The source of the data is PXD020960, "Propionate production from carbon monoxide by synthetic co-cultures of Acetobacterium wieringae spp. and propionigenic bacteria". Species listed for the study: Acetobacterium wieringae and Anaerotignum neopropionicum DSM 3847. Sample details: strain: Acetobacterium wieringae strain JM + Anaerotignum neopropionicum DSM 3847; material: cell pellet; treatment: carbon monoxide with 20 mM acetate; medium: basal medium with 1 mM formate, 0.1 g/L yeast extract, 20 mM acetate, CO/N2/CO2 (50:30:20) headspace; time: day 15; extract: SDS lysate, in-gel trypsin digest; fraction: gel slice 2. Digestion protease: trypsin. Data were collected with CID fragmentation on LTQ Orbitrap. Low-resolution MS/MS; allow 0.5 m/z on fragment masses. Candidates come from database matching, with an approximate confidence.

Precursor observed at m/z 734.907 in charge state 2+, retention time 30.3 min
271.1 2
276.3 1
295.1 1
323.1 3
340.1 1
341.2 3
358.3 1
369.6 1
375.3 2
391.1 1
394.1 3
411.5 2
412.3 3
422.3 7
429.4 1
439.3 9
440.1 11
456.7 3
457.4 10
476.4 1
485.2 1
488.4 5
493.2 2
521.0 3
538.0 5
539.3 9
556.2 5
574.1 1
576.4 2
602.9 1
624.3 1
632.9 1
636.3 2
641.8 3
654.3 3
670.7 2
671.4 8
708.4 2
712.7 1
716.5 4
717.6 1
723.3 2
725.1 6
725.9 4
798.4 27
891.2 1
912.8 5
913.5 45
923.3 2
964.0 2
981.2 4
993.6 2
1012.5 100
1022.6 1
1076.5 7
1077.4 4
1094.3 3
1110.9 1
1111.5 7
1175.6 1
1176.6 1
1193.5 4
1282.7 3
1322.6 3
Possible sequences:
#1 SVGNVVDPNVLVEK: 99%
Modifications: none
Elemental formula: C64H109N17O22
Monoisotopic mass: 1467.7933 Da
Cleavages seen: 9 of 13
Species: Anaerotignum neopropionicum
Order not shown by the fragments: S1-V2, G3-N4, P8-V10
Assignments:
341.2 b4-NH3
375.3 y3
439.3 b5-H2O
440.1 b5-NH3
457.4 b5 or y8(2+)
488.4 y4
539.3 b6-NH3
556.2 b6
641.8 y12(2+)
654.3 b7-NH3
671.4 b7
798.4 y7
913.5 y8
1012.5 y9
1076.5 b11-H2O
1111.5 y10
1193.5 b12
1282.7 y12
1322.6 b13